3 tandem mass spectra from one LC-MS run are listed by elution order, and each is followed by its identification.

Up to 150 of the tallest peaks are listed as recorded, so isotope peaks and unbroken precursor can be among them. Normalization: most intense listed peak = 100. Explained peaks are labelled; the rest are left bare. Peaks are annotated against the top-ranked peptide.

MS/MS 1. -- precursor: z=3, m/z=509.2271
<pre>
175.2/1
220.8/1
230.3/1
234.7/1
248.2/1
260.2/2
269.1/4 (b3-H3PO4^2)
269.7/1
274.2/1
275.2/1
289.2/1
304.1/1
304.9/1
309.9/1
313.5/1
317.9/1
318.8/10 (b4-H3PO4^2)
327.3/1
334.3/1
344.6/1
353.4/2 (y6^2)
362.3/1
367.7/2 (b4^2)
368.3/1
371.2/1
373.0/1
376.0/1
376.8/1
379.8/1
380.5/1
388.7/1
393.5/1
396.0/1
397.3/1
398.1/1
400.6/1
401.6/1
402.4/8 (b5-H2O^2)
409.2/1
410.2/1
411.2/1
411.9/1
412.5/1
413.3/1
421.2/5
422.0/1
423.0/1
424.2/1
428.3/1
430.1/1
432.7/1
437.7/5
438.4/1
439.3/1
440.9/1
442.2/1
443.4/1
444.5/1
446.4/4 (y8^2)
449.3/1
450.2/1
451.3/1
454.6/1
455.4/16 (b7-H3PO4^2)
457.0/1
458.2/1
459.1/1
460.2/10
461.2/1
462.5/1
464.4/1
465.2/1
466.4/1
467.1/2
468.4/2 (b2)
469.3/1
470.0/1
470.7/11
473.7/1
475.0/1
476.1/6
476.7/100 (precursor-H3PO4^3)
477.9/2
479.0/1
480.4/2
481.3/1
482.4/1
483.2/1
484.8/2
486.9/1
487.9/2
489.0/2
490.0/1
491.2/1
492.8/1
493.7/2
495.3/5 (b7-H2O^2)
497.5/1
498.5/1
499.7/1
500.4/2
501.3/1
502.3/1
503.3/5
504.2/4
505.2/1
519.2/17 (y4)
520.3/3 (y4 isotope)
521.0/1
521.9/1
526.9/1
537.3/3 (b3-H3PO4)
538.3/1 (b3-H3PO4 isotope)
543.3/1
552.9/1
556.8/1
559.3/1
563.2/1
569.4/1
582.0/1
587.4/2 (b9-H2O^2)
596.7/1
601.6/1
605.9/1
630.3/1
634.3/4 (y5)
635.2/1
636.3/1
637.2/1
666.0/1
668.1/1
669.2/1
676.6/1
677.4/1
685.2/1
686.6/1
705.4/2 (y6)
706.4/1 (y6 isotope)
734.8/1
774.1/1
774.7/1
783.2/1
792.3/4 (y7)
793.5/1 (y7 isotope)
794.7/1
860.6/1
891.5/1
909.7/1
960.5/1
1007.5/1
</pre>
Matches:
1. [TMT6plex]-THS[Phospho]VSADPSC[Carbamidomethyl]R: 85%
2. [TMT6plex]-T[Phospho]HSVSADPSC[Carbamidomethyl]R: 10%
Same sequence; the site is what is uncertain.
Observed mass: 1524.659 Da

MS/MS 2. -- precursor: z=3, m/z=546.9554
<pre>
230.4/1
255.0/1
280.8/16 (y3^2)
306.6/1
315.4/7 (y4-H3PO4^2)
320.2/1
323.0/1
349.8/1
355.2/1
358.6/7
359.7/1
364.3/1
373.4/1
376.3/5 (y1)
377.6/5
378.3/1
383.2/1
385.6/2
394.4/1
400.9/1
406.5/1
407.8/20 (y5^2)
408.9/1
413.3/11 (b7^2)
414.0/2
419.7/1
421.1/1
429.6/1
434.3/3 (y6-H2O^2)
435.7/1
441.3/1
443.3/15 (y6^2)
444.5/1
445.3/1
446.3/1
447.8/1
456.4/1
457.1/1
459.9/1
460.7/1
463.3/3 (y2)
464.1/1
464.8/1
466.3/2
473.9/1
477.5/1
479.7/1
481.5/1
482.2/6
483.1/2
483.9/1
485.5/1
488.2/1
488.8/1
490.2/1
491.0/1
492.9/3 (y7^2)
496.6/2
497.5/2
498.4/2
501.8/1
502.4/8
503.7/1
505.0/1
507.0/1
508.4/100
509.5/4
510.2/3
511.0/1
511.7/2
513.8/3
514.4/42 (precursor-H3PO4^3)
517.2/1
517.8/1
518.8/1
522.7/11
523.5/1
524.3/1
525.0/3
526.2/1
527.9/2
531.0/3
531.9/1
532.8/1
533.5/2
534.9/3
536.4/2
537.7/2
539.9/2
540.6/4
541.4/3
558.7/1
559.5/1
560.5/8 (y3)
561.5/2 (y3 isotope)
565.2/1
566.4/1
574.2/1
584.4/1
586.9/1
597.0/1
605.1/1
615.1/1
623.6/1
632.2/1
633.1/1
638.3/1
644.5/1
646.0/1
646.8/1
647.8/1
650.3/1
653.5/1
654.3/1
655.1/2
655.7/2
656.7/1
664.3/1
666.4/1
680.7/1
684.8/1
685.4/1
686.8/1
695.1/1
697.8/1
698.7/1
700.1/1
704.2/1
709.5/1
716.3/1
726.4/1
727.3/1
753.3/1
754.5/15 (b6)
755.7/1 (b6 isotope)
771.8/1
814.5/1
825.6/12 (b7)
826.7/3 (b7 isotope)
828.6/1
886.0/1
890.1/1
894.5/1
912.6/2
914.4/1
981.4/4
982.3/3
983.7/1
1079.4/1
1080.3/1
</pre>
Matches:
1. [TMT6plex]-PGEAAVASS[Phospho]PSK[TMT6plex]: 95%
Observed mass: 1637.844 Da

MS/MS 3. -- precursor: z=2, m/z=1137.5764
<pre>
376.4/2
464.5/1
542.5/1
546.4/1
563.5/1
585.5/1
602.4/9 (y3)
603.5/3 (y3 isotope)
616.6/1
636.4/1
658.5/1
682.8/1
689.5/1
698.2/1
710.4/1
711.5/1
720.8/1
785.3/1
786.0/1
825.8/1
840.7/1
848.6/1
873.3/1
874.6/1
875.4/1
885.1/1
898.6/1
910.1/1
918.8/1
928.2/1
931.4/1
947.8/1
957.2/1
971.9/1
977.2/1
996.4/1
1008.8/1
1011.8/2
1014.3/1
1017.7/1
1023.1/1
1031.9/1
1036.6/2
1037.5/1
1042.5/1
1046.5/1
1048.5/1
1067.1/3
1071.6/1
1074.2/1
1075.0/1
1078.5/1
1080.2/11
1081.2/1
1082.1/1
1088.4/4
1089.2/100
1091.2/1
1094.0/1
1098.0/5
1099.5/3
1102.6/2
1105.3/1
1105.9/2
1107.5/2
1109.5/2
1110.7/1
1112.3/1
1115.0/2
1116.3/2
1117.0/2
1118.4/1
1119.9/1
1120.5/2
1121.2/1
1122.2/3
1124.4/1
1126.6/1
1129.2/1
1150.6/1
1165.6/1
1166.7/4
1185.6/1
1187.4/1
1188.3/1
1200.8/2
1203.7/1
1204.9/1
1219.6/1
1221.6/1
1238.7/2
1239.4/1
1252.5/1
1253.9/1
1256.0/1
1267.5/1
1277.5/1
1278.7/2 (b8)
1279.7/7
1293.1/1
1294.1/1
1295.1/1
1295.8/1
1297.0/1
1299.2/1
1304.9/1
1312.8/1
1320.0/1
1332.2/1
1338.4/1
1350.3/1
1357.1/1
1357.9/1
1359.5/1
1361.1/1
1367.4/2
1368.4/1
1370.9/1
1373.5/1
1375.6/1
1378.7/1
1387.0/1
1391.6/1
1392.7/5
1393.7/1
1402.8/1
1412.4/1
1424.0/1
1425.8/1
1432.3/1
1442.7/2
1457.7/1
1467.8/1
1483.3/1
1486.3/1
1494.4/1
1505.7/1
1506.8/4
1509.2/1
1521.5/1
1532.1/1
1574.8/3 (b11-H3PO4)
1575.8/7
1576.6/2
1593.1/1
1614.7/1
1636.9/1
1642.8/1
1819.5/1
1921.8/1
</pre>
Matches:
1. [TMT6plex]-FSVFYYEILNS[Phospho]PEK[TMT6plex]: 90%
Observed mass: 2273.138 Da

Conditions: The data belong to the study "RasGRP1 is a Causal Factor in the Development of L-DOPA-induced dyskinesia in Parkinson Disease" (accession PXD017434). This sample is of Mus musculus origin. Sample details: material: striatum; treatment: L-DOPA; extract: phosphopeptide enrichment (Fe-NTA). Digest: trypsin. Note that the data were acquired on Orbitrap Fusion with CID fragmentation. Fragment masses are of low resolution, good to about 0.5 m/z.